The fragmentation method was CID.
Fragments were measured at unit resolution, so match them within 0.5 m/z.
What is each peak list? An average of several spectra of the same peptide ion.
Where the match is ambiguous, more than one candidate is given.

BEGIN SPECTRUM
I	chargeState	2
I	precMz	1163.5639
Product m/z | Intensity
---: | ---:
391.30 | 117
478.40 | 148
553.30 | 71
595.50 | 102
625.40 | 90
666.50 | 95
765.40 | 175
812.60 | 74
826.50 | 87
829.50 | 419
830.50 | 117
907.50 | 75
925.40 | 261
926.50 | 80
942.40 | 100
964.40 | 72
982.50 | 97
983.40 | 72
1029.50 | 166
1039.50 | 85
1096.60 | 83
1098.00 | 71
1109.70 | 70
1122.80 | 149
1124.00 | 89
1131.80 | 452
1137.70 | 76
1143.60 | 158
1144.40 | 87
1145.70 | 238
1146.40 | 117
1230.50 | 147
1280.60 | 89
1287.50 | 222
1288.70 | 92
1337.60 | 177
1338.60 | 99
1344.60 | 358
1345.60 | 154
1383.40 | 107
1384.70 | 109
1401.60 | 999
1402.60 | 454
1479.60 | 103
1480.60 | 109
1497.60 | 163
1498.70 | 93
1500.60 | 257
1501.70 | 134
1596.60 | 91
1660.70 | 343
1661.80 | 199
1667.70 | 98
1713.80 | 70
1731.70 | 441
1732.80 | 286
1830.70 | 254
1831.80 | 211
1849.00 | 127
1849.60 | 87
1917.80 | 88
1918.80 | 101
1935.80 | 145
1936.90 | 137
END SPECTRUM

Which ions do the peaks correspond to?
- 391.30: y3
- 625.40: y5
- 829.50: y7
- 942.40: y8
- 1029.50: y9
- 1143.60: y10
- 1230.50: y11
- 1287.50: y12
- 1344.60: y13
- 1401.60: y14
- 1500.60: y15
- 1660.70: y16
- 1731.70: y17
- 1830.70: y18
- 925.40: b9
- 982.50: b10
- 1039.50: b11
- 1096.60: b12
- 1384.70: b15
- 1497.60: b16
- 1935.80: b20
- 1713.80: y17-H2O
- 1098.00: y22-H2O 2+
- 907.50: b9-H2O
- 964.40: b10-H2O
- 1280.60: b14-NH3
- 1479.60: b16-H2O
- 1480.60: b16-NH3
- 1917.80: b20-H2O
- 830.50: y7 M+1
- 926.50: b9 M+1
- 983.40: b10 M+1
- 1144.40: y10 M+1
- 1288.70: y12 M+1
- 1345.60: y13 M+1
- 1402.60: y14 M+1
- 1498.70: b16 M+1
- 1501.70: y15 M+1
- 1661.80: y16 M+1
- 1732.80: y17 M+1
- 1936.90: b20 M+1

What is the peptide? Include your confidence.
1. LPDAVVAC[Carbamidomethyl]VGGGSNSIGM[Oxidation]FSPFK: 99%

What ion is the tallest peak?
m/z 1401.60 is y14: the last 14 residues (GGGSNSIGMFSPFK), charge 1+.

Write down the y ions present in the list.
y3, y5, y7, y8, y9, y10, y11, y12, y13, y14, y15, y16, y17 and y18.